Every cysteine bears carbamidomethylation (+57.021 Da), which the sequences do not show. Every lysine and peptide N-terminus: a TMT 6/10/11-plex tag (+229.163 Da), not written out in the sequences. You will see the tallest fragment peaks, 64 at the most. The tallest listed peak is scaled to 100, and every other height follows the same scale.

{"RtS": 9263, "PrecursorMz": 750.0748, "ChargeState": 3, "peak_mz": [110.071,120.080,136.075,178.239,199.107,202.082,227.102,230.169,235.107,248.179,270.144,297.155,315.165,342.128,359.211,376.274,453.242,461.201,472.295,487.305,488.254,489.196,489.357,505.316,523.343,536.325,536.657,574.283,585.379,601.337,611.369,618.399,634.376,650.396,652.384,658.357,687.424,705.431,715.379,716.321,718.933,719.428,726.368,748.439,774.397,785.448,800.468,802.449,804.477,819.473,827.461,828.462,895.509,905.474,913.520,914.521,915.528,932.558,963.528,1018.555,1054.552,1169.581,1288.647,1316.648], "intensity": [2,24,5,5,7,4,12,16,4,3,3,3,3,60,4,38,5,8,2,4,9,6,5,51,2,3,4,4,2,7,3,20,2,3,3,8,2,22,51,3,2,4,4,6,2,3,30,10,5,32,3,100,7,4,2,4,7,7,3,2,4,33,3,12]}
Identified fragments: 376.27 (y1 +K), 505.32 (y2 +E), 618.40 (y3 +L), 705.43 (y4 +S), 819.47 (y5 +N), 932.56 (y6 +L), 359.21 (b1 +E), 488.25 (b2 +E), 601.34 (b3 +L), 658.36 (b4 +G), 715.38 (b5 +G), 828.46 (b6 +L), 1054.55 (b8 +PE), 1169.58 (b9 +D), 1316.65 (b10 +F), 487.31 (y2-18), 687.42 (y4-18), 802.45 (y5-17), 915.53 (y6-17), 800.47 (a6), 199.11 (PE-28 internal), 202.08 (NS internal), 227.10 (PE internal), 297.16 (LNS-18 internal), 315.17 (LNS internal), 342.13 (PED internal), 489.20 (PEDF internal), 716.32 (PEDFLN internal), 120.08 (Imm-F), 230.17 (whole tag)
Possible peptides: {"EELGGLPEDFLNSLEK": "99%"}
Modified residues: only the fixed ones
Theoretical neutral mass: 2247.2040 Da
Matched intensity: 83%
Cleavages seen: 14 of 15
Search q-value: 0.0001
Observed mass: 2247.203 Da
Order not shown by the fragments: P7-E8

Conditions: The sample under study is from Felis catus. Conditions of this sample: material: kidney cortex. Digestion protease: trypsin. The data come from Orbitrap Fusion Lumos.